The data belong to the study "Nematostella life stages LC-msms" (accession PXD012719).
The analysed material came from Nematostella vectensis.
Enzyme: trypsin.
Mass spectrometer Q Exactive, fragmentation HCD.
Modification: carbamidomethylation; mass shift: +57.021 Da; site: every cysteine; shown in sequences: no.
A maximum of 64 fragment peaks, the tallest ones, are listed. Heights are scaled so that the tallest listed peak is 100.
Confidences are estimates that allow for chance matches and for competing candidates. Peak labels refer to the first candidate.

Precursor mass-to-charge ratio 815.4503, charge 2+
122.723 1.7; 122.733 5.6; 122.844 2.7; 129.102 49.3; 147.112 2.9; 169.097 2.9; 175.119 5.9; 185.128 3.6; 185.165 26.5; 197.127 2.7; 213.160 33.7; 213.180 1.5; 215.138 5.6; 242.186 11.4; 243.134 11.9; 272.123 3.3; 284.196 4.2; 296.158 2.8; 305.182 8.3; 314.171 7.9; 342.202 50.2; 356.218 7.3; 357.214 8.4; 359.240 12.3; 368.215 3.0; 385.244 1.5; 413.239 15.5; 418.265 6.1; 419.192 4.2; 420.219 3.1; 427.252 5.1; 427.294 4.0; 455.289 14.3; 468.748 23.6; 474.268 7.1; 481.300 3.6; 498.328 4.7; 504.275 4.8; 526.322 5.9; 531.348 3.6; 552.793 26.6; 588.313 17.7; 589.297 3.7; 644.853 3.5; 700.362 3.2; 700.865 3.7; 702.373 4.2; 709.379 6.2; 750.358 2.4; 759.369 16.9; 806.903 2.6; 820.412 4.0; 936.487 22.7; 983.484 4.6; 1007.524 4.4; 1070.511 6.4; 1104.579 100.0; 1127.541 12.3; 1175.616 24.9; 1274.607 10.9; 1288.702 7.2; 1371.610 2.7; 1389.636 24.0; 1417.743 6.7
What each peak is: 169.097 (int(AP)); 175.119 (y_1); 185.128 (int(IA)); 185.165 (a_2); 213.160 (b_2); 215.138 (int(IE-28)); 243.134 (int(IE)); 296.158 (int(EIA-18)); 314.171 (int(EIA)); 342.202 (b_3); 356.218 (int(IEI)); 359.240 (y_3); 420.219 (y_7^2); 427.252 (int(IEIA)); 427.294 (a_4); 455.289 (b_4); 468.748 (y_8^2); 474.268 (y_4); 498.328 (a_5); 526.322 (b_5); 552.793 (y_10^2); 588.313 (y_11^2); 589.297 (y_5); 644.853 (y_12^2); 700.362 (y_13-18^2); 700.865 (y_13-17^2); 702.373 (y_6); 709.379 (y_13^2); 936.487 (y_8); 1007.524 (y_9); 1104.579 (y_10); 1175.616 (y_11); 1288.702 (y_12); 1417.743 (y_13)
Candidates:
#1 VIEIAPAPHLDDAIR, 99%
Modified residues: none
Molecular formula: C73H120N20O22
Precursor mass error: -1.6 ppm
Share of listed intensity explained: 67%
Backbone bonds with an ion: 12 of 14
Observed mass: 1628.886 Da